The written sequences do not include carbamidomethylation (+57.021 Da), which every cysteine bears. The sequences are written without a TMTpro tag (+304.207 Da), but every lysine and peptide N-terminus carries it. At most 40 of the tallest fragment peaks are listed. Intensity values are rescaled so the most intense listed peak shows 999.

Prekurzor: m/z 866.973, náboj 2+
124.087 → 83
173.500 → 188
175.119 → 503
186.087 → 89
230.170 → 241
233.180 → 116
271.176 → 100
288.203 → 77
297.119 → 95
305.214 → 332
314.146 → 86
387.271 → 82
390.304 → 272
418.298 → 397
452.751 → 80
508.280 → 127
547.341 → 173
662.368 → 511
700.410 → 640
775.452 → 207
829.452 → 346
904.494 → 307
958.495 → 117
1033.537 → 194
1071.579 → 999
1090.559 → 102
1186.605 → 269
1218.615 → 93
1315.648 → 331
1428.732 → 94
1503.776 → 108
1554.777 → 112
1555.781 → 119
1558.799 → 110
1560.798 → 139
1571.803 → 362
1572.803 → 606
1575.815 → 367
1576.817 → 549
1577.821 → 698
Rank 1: IEDLEEGQQVIR
Posterior probability: 0.99
Modified residues: only the fixed ones
Chemical formula: C68[13C]7H126N18[15N]2O26
Monoisotopic mass: 1731.9328 Da
Explained intensity: 60%
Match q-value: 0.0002
Protein's organism: Rattus norvegicus
Residues the ladder does not order: none
Assignments:
- 175.119: y1
- 186.087: int GQ
- 271.176: y2-NH3
- 288.203: y2
- 305.214: tag ion
- 314.146: int GQQ
- 387.271: y3
- 390.304: a1
- 418.298: b1
- 547.341: b2
- 662.368: b3
- 700.410: y6
- 775.452: b4
- 829.452: y7
- 904.494: b5
- 958.495: y8
- 1033.537: b6
- 1071.579: y9
- 1090.559: b7
- 1186.605: y10
- 1218.615: b8
- 1315.648: y11

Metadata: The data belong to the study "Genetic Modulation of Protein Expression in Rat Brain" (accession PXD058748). The specimen is from Rattus norvegicus. Experimental condition: material: whole brain. Protein digestion was performed with trypsin. Recorded with HCD fragmentation (instrument: Orbitrap Fusion).